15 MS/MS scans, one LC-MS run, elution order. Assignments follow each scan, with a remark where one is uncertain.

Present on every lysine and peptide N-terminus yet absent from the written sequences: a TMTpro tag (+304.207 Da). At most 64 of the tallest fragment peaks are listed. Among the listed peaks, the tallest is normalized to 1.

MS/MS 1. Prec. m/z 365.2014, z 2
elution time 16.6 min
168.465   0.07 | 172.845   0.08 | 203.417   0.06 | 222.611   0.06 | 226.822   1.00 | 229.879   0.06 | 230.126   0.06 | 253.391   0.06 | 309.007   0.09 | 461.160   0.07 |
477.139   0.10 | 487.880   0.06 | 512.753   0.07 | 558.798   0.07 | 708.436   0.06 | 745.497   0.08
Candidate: no peptide assigned
Observed mass: 728.388 Da

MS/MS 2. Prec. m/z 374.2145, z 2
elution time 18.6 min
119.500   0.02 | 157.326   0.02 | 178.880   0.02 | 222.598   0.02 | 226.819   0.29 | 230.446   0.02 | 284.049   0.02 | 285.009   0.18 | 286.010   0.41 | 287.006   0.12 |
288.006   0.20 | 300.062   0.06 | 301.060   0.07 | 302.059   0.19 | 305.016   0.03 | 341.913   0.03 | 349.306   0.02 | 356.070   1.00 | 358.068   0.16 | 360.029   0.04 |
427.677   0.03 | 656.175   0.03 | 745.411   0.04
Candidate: no peptide assigned
Observed mass: 746.414 Da

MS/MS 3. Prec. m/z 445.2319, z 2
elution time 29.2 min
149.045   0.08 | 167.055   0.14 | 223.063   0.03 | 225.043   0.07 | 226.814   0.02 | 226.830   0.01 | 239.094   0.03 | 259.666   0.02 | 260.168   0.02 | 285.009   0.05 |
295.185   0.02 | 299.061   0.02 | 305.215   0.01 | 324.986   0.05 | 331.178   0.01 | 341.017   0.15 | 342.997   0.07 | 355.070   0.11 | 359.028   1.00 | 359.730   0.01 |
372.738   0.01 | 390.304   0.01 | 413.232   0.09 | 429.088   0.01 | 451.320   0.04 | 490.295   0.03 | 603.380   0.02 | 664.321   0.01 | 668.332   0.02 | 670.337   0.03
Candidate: no peptide assigned
Observed mass: 888.449 Da

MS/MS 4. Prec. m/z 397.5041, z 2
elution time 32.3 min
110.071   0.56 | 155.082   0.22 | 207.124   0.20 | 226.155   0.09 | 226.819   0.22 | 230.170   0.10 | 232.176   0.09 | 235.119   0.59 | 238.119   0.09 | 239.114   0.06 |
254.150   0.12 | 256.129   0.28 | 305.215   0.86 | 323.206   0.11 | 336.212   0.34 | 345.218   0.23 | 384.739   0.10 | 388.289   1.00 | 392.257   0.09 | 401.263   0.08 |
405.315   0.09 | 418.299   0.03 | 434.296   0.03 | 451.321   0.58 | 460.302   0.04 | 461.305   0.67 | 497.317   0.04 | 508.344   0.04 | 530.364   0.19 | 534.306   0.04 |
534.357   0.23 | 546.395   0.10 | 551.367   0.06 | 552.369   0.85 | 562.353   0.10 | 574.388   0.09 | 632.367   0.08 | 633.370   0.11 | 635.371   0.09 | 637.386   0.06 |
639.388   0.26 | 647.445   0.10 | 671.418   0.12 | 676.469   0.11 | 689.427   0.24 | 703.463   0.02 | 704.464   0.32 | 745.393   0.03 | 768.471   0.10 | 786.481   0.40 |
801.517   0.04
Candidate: unidentified
Observed mass: 792.994 Da

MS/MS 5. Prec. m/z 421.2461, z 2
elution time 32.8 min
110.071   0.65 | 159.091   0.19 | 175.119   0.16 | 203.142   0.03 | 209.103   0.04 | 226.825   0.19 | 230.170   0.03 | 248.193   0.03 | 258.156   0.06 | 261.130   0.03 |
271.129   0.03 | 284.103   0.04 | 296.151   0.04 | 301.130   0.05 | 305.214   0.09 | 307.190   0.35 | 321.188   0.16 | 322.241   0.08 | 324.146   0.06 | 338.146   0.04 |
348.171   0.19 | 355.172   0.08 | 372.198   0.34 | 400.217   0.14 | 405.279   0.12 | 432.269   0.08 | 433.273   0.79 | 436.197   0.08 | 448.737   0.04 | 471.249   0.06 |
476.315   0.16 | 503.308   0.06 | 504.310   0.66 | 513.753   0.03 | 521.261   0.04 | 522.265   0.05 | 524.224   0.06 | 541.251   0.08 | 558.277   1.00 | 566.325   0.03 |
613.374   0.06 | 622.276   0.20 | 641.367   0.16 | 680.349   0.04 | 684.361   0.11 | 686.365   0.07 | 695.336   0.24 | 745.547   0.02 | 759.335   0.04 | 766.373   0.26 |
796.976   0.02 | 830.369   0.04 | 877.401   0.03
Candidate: no confident match
Observed mass: 840.478 Da
Some peaks fit a peptide that may have been co-isolated: QAHWNM[+15.9949]R, charge 3, m/z 421.55; its peaks: 175.12 = y(1) | 436.20 = y(3) | 504.31 = b(2) | 622.28 = y(4) | 641.37 = b(3) | 759.34 = y(5) | 830.37 = y(6)

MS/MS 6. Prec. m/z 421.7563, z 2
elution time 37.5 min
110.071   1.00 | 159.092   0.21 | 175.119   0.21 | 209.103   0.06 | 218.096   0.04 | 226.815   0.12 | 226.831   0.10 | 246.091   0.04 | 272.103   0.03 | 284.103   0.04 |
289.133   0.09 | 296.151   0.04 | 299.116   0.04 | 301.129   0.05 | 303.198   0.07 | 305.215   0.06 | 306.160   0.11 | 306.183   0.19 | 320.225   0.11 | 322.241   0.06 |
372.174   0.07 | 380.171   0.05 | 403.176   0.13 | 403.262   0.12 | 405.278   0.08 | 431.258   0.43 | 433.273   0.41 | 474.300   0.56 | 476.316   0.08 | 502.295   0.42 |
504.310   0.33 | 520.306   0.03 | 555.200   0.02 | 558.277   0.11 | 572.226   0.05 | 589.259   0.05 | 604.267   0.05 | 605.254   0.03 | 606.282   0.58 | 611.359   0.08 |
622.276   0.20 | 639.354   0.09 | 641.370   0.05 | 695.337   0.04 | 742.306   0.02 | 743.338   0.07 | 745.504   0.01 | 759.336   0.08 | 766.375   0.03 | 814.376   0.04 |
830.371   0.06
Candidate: no peptide assigned
Observed mass: 841.498 Da

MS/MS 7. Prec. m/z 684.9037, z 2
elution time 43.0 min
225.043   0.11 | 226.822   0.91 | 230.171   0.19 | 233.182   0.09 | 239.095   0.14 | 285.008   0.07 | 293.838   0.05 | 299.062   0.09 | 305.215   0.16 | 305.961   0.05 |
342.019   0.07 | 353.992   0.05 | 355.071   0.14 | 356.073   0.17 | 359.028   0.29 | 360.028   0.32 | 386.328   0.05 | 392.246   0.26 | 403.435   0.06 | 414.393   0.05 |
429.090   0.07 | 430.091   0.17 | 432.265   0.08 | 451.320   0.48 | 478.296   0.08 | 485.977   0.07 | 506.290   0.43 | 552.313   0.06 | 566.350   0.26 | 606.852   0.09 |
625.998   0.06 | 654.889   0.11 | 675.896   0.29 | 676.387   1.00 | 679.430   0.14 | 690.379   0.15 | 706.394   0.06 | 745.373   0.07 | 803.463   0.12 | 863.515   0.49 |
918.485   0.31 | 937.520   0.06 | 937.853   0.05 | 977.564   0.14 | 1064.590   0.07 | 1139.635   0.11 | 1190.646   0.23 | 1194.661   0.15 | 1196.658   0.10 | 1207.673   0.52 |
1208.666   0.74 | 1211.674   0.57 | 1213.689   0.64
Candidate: SNPSLDK
Match confidence: likely
Observed mass: 1367.793 Da
Peak identities: 305.22 = intact tag | 392.25 = b(1) | 432.27 = y(5)²⁺ | 451.32 = y(1) | 478.30 = a(2) | 506.29 = b(2) | 566.35 = y(2) | 675.90 = p-H2O²⁺ | 676.39 = p-NH3²⁺ | 679.43 = y(3) | 690.38 = b(4) | 803.46 = b(5) | 863.52 = y(5) | 918.49 = b(6) | 977.56 = y(6)

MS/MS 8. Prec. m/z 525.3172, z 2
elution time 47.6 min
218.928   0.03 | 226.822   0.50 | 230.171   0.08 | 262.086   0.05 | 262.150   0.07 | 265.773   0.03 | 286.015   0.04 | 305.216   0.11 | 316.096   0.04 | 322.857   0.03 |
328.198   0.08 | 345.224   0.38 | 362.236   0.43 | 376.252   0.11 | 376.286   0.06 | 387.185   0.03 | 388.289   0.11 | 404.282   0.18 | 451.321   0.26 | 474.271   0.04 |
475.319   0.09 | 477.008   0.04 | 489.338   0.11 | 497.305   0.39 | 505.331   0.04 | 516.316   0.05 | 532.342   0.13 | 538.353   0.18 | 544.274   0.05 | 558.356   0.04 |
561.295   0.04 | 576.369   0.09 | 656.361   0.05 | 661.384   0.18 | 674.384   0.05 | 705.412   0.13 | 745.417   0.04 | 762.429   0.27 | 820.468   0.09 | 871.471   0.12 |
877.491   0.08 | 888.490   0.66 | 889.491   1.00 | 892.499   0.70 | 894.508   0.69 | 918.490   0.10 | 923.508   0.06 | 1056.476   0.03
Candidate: ALSEGLR
Match confidence: likely
Observed mass: 1048.620 Da
Peak identities: 305.22 = intact tag | 328.20 = y(3)-NH3 | 345.22 = y(3) | 376.25 = b(1) | 474.27 = y(4) | 489.34 = b(2) | 516.32 = p-H2O²⁺ | 544.27 = y(5)-NH3 | 558.36 = b(3)-H2O | 561.30 = y(5) | 576.37 = b(3) | 656.36 = y(6)-H2O | 674.38 = y(6) | 705.41 = b(4) | 762.43 = b(5)

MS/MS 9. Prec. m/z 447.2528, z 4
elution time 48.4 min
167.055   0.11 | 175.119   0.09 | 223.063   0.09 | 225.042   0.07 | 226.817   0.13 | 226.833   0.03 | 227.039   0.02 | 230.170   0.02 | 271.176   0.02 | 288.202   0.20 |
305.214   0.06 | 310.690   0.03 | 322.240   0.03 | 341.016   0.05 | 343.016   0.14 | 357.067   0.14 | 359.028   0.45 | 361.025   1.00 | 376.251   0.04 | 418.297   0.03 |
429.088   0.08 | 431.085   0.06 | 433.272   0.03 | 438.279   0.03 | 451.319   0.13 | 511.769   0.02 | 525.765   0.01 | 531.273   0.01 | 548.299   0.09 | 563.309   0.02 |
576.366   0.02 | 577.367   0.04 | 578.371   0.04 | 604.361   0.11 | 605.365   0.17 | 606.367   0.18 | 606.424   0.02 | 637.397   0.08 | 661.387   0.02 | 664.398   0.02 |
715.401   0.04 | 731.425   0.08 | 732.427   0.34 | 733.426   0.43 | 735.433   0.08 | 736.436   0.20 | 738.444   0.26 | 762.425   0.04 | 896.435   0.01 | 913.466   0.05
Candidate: QDLDHHVWK
Match confidence: very likely
Theoretical neutral mass: 1784.9819 Da
Mass error: +0.1 ppm
Species: Bdellovibrio bacteriovorus
Observed mass: 1784.982 Da
Peak identities: 305.21 = intact tag | 310.69 = y(2)-NH3²⁺ | 433.27 = b(1) | 451.32 = y(1) | 525.77 = b(6)²⁺ | 531.27 = b(2)-NH3 | 548.30 = b(2) | 563.31 = y(6)²⁺ | 637.40 = y(2) | 661.39 = b(3) | 896.44 = b(5)-NH3 | 913.47 = b(5)

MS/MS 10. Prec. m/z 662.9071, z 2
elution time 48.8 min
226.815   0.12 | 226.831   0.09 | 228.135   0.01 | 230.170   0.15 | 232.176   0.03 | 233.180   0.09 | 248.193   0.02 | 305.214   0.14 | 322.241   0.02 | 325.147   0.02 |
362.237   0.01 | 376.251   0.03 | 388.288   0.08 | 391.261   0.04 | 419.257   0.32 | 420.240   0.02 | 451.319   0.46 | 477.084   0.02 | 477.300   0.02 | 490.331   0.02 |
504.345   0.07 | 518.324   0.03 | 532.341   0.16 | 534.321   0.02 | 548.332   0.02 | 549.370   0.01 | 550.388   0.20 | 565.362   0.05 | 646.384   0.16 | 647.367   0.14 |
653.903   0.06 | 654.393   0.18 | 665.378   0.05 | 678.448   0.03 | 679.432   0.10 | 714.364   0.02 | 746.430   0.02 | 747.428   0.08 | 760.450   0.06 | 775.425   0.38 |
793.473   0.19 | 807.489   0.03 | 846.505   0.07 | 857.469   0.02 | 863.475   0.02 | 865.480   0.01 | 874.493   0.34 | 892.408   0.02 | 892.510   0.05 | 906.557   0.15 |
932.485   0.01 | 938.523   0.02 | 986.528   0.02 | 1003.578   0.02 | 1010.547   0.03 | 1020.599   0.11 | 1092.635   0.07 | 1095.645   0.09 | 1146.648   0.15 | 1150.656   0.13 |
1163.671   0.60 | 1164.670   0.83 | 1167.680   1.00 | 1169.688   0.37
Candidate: GGVEINK
Match confidence: very likely
Theoretical neutral mass: 1323.8007 Da
Mass error: -0.8 ppm
Species: Bdellovibrio bacteriovorus
Observed mass: 1323.800 Da
Peak identities: 305.21 = intact tag | 362.24 = b(1) | 391.26 = a(2) | 419.26 = b(2) | 451.32 = y(1) | 490.33 = a(3) | 518.32 = b(3) | 548.33 = y(2)-NH3 | 565.36 = y(2) | 647.37 = b(4) | 653.90 = p-H2O²⁺ | 654.39 = p-NH3²⁺ | 678.45 = y(3) | 760.45 = b(5) | 807.49 = y(4) | 857.47 = b(6)-NH3 | 874.49 = b(6) | 906.56 = y(5)

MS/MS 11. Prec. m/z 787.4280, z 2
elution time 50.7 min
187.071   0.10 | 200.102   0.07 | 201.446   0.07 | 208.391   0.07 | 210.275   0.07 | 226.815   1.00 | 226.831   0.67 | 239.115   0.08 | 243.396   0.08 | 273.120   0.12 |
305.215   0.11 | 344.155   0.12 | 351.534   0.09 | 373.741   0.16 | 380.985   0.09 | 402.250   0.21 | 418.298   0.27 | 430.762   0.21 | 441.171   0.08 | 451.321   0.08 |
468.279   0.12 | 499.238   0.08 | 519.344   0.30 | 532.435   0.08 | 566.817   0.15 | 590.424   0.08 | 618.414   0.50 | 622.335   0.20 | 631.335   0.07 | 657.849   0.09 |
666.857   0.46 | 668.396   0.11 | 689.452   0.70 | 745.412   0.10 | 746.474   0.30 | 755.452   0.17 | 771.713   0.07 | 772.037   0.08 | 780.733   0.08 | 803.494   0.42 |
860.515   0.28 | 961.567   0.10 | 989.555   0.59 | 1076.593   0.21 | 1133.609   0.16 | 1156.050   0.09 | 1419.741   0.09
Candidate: unassigned
Observed mass: 1572.841 Da

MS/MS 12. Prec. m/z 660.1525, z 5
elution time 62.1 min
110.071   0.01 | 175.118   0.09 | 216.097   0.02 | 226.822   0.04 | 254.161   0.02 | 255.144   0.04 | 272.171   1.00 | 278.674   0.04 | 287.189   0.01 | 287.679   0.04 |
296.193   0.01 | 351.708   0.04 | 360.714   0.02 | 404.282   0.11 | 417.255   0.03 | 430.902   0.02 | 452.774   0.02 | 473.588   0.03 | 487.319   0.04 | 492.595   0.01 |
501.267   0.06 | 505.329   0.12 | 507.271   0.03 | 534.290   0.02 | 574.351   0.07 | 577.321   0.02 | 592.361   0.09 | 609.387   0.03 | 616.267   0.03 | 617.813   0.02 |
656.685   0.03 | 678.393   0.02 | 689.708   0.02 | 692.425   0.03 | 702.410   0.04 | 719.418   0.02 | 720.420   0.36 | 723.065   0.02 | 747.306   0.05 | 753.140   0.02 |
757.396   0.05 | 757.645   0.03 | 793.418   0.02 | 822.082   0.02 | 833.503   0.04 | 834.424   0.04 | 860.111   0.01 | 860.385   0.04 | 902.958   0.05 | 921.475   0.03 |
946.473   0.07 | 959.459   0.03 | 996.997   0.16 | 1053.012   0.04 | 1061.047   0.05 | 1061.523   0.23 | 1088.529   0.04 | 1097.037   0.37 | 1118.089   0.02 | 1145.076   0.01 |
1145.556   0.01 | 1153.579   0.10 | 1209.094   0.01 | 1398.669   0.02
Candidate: VTSQIAETSHLRPNEVVIMTNERDPR
Match confidence: very likely
Theoretical neutral mass: 3295.7268 Da
Mass error: -0.2 ppm
Species: Bdellovibrio bacteriovorus
Observed mass: 3295.726 Da
Peak identities: 110.07 = imm. H | 175.12 = y(1) | 216.10 = internal SQ | 254.16 = y(2)-H2O | 255.14 = y(2)-NH3 | 272.17 = y(2) | 404.28 = b(1) | 487.32 = b(2)-H2O | 505.33 = b(2) | 574.35 = b(3)-H2O | 592.36 = b(3) | 656.69 = b(15)³⁺ | 689.71 = b(16)³⁺ | 692.43 = a(4) | 702.41 = b(4)-H2O | 720.42 = b(4) | 822.08 = y(21)³⁺ | 833.50 = b(5)

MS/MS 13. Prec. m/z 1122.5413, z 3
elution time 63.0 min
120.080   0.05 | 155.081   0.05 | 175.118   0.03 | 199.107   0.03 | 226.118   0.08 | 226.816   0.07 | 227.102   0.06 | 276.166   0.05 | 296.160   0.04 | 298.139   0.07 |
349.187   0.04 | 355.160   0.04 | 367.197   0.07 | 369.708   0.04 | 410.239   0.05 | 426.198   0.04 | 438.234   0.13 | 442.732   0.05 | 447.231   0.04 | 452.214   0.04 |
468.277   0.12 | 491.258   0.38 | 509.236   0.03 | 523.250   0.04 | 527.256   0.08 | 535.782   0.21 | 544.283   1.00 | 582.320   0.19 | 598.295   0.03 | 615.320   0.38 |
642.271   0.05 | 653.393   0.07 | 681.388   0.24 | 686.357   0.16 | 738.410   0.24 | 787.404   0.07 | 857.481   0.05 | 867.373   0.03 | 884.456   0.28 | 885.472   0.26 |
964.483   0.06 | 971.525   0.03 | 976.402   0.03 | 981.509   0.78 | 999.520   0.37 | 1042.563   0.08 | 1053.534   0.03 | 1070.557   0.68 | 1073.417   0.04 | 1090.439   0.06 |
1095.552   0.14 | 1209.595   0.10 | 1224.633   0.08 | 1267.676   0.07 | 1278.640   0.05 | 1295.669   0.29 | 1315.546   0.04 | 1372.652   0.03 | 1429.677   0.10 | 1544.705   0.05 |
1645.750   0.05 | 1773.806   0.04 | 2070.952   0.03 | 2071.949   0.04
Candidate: none found
Observed mass: 3364.602 Da

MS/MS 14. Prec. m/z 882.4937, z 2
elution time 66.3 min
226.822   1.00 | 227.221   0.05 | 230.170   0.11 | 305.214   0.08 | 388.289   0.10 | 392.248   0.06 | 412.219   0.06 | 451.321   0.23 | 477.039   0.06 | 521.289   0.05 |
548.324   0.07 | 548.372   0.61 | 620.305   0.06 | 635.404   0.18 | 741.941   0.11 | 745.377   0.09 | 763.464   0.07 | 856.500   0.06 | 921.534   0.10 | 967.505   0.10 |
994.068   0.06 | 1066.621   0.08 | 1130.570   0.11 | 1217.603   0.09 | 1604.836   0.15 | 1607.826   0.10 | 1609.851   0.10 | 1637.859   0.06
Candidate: none found
Observed mass: 1762.973 Da

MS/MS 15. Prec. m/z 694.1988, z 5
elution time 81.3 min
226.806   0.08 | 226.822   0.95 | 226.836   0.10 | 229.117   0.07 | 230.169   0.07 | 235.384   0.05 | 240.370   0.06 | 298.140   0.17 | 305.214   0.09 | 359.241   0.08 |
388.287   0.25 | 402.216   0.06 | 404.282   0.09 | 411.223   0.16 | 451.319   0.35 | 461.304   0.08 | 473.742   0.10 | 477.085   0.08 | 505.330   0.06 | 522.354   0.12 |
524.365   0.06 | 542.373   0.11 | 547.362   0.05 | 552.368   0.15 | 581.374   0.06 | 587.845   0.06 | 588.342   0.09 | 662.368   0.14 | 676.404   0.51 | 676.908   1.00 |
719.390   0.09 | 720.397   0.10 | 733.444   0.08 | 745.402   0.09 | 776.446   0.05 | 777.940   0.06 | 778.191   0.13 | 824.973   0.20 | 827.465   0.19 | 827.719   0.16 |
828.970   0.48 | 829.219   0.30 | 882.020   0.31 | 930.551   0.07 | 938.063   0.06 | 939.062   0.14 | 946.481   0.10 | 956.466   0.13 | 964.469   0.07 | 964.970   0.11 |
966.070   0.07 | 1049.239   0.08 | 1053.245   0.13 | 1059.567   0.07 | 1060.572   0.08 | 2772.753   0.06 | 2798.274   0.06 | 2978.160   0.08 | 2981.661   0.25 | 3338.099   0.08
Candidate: unassigned
Observed mass: 3465.958 Da

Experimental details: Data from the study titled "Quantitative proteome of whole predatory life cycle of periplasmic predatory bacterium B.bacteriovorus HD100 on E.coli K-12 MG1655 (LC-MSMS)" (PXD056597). Biological source: Bdellovibrio bacteriovorus HD100. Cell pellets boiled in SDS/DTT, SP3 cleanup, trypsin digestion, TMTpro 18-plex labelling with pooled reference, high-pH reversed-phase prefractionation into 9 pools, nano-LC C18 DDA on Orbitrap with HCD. Recorded for this sample: strain: HD100 and K-12 MG1655; material: cell pellet; genotype: wild type; medium: Ca/HEPES buffer. The digestion used trypsin. The instrument was Orbitrap Fusion Lumos.